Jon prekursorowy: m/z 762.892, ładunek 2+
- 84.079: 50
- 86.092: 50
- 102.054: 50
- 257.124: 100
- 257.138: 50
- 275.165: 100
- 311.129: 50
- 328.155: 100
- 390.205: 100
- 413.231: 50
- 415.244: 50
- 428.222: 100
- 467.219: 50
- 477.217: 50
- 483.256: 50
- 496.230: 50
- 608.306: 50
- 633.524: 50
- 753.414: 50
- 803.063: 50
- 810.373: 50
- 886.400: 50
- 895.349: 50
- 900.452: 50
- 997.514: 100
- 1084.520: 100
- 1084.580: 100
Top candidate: AANAISPFYLSDQK (90%)
Molecular formula: C69H105N17O22; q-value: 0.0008; Measured neutral mass: 1523.769 Da; Order not fixed by the main ion series: A1-N3, F8-S11, D12-K14
Peak identities:
| m/z | ion |
|---|---|
| 257.124 | b3 |
| 311.129 | b4-NH3 |
| 328.155 | b4 |
| 390.205 | y3 |
| 608.306 | b7-NH3 |
| 900.452 | y7 |
| 997.514 | y8 |
| 1084.520 | y9 |

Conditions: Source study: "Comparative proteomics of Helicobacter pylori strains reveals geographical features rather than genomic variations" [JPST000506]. Conditions of this sample: organism: Helicobacter pylori. Proteolytic enzyme: trypsin.